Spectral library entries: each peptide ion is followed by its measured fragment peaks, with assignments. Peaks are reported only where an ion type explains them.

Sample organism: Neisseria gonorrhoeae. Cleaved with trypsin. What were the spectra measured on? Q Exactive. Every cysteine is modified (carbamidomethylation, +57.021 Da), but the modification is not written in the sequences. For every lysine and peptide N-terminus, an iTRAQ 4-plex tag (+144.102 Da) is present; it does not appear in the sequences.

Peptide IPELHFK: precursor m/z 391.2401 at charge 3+
110.072 | 883 H immonium
120.081 | 225 F immonium
145.109 | 530 cleaved tag
230.198 | 168 a1
258.194 | 235 b1
291.215 | 819 y1
340.186 | 88 internal-PEL
438.283 | 1000 y2
484.289 | 280 b3
575.340 | 341 y3
Confidence: very high

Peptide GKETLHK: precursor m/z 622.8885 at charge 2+
145.110 | 22 cleaved tag
291.216 | 129 y1
428.273 | 68 y2
446.331 | 12 a2
474.330 | 24 b2
575.373 | 11 a3
603.374 | 41 b3
642.405 | 11 y4
686.409 | 73 b4-H2O
704.419 | 34 b4
771.452 | 13 y5
789.508 | 28 a5
817.501 | 96 b5
926.562 | 30 a6
954.568 | 46 b6
1244.768 | 1000 precursor
Confidence: very high

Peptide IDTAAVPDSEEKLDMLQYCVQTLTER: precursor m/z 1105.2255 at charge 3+
145.111 | 97 cleaved tag
175.119 | 61 y1
230.201 | 37 a1
258.194 | 44 b1
373.224 | 130 b2
405.207 | 31 y3
456.259 | 72 b3-H2O
474.268 | 67 b3
517.313 | 21 a4
527.298 | 80 b4-H2O
545.308 | 275 b4
616.343 | 538 b5
619.337 | 52 y5
715.416 | 204 b6
747.398 | 51 y6
830.399 | 71 internal-PDSEEK
943.484 | 22 b15-H2O²⁺
1006.495 | 91 y8
1021.543 | 19 y15²⁺
1169.570 | 139 y9
1279.602 | 18 y10-H2O
1297.617 | 122 y10
1349.656 | 38 y21²⁺
1410.709 | 25 y11
1411.679 | 22 y23-H2O²⁺
1541.749 | 297 y12
1656.798 | 79 y13
1769.882 | 29 y14
2387.165 | 219 y18
2582.249 | 55 y20-NH3
2599.254 | 1000 y20
2769.353 | 157 y22
2840.371 | 78 y23
Confidence: very high

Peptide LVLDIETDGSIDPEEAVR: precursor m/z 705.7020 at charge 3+
145.109 | 95 cleaved tag
175.119 | 88 y1
258.193 | 75 b1
345.224 | 53 y3
356.144 | 42 internal-PEE
357.261 | 119 b2
427.183 | 47 internal-PEEA
470.346 | 107 b3
474.267 | 95 y4
585.373 | 737 b4
603.308 | 77 y5
683.333 | 39 y6-NH3
698.457 | 176 b5
700.361 | 1000 y6
815.389 | 233 y7
827.500 | 171 b6
928.473 | 62 y8
1072.527 | 75 y10
1169.615 | 48 b10-H2O
Confidence: very high

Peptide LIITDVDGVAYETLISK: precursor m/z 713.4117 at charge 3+
136.076 | 276 Y immonium
145.109 | 78 cleaved tag
187.144 | 44 internal-IT-CO
207.113 | 101 internal-AY-CO
215.104 | 26 internal-DV
215.139 | 33 internal-IT
230.199 | 38 a1
235.108 | 65 internal-AY
258.193 | 130 b1
265.118 | 42 internal-YE-CO
272.124 | 22 internal-VDG
291.215 | 297 y1
293.113 | 78 internal-YE
343.282 | 20 a2
360.238 | 35 y2-H2O
371.277 | 290 b2
376.150 | 100 internal-YET-H2O
378.247 | 756 y2
394.161 | 51 internal-YET
431.177 | 18 internal-TDVD
456.366 | 43 a3
484.362 | 314 b3
491.331 | 526 y3
567.400 | 113 b4-H2O
585.410 | 111 b4
604.415 | 198 y4
682.425 | 97 b5-H2O
700.436 | 829 b5
705.463 | 258 y5
771.510 | 49 a6
799.504 | 300 b6
816.499 | 65 y6-H2O
834.506 | 163 y6
896.517 | 38 b7-H2O
914.532 | 266 b7
953.544 | 34 b8-H2O
971.554 | 1000 b8
979.558 | 23 y7-H2O
997.570 | 132 y7
1042.627 | 91 a9
1068.610 | 123 y8
1070.620 | 303 b9
1123.651 | 19 b10-H2O
1141.662 | 302 b10
Confidence: very high

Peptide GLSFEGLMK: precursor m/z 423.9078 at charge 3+
120.081 | 283 F immonium
143.118 | 94 internal-GL-CO
145.109 | 72 cleaved tag
171.112 | 16 internal-GL
174.136 | 95 a1
187.072 | 12 internal-EG
202.131 | 280 b1
274.188 | 14 y1-NH3
277.118 | 10 internal-FE
287.220 | 215 a2
291.215 | 736 y1
315.215 | 271 b2
374.252 | 184 a3
384.236 | 601 b3-H2O
402.247 | 454 b3
422.255 | 1000 y2
521.321 | 223 a4
531.305 | 261 b4-H2O
535.341 | 64 y3
549.316 | 203 b4
592.361 | 184 y4
650.365 | 41 a5
678.358 | 115 b5
703.393 | 33 y5-H2O
717.371 | 37 b6-H2O
735.378 | 287 b6
Confidence: very high